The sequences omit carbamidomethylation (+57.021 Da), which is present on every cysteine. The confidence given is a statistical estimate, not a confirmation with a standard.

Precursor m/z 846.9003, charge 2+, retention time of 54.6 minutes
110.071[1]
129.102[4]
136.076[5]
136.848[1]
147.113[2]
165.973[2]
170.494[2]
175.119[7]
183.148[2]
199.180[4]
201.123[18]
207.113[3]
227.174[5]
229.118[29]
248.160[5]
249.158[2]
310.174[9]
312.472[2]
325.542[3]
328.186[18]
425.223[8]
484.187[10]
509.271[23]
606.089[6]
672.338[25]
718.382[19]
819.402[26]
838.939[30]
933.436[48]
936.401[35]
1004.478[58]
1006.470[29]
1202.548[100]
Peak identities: y1 at 147.113, y2 at 310.174, y4 at 509.271, y5 at 672.338, y6 at 819.402, y7 at 933.436, y8 at 1004.478, b2 at 229.118, b3 at 328.186, y1-H2O at 129.102, y10-CH4SO at 1202.548, a2 at 201.123, imm. Y at 136.076
Match: DLVVDM[+15.9949]ANFYAQYK
How sure: 0.99
Theoretical neutral mass: 1691.7865 Da
Precursor error: -0.3 ppm
Explained intensity: 67%
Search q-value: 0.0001
From protein: Succinate dehydrogenase [ubiquinone] iron-sulfur subunit, mitochondrial (CHLRE_06g264200v5, A8HX04)
Residues: 155-168
Taxon: Chlamydomonas reinhardtii
Measured neutral mass: 1691.786 Da
Order taken from the database: D1-L2, V4-M6, A11-Q12

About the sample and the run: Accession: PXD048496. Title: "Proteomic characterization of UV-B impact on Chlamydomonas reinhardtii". Source species: Chlamydomonas reinhardtii. Conditions of this sample: material: cells, membrane-enriched pellet; treatment: control (UV-B blocked); time: 16 h; medium: High Salt Medium. The digesting enzyme was trypsin. Spectra were acquired on Q Exactive HF.